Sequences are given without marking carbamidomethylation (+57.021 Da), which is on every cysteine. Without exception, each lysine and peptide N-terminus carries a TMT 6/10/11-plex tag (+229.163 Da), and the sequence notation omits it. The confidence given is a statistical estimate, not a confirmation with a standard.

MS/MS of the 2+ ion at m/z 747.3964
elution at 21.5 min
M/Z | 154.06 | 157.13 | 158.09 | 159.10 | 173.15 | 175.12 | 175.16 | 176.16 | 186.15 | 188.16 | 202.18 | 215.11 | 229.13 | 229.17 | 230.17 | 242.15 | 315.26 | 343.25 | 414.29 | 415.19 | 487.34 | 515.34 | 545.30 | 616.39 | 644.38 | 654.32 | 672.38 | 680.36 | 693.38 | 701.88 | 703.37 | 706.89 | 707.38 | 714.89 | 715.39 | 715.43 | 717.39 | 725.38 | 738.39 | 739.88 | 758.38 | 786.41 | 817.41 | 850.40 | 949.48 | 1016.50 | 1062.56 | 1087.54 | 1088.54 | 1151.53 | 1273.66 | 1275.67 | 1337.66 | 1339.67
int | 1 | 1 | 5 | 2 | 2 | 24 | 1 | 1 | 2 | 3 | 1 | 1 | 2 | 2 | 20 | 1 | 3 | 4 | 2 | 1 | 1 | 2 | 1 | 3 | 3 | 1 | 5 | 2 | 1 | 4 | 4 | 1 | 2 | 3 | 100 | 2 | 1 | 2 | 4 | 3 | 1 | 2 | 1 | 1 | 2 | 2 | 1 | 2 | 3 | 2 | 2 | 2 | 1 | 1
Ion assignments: y(1)+ = 175.12, y(4)+ = 545.30, y(6)+ = 703.37, y(7)+ = 850.40, y(10)+ = 1151.53, b(1)+ = 343.25, b(2)+ = 414.29, b(3)+ = 515.34, b(4)+ = 644.38, b(7)+ = 949.48, b(8)+ = 1062.56, y(1)-NH3+ = 158.09, y(3)-NH3+ = 415.19, y(7)-CH4SO+ = 786.41, y(9)-CH4SO+ = 1016.50, y(10)-CH4SO+ = 1087.54, a(1)+ = 315.26, a(3)+ = 487.34, a(4)+ = 616.39, precursor-CH4SO++ = 715.39, precursor-H2O++ = 738.39, intact tag = 230.17, y(10)-CH4SO+ isotope = 1088.54
Likeliest peptide: LATEM(+15.99)GTLQER (prob. 0.99)
Molecular formula: C59[13C]4H109N16[15N]O22S | Calculated monoisotopic mass: 1492.7758 Da | Precursor mass error: +1.6 ppm | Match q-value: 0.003 | Source protein: ATP synthase subunit beta, chloroplastic (atpB, A0A0S2IDH6) | Protein positions: 292-302 | Specificity: one end was not made by the enzyme

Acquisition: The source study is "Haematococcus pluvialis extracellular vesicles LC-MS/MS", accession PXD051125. Sample conditions: organism: Haematococcus pluvialis; material: extracellular vesicles from culture medium; treatment: high light (350 µmol/m2/s) and sodium acetate (45 mM) stress; extract: exosome protein extraction kit, tryptic peptides; method: TMT labelling, HPLC fractionation, LC-MS/MS. Proteins were digested with trypsin.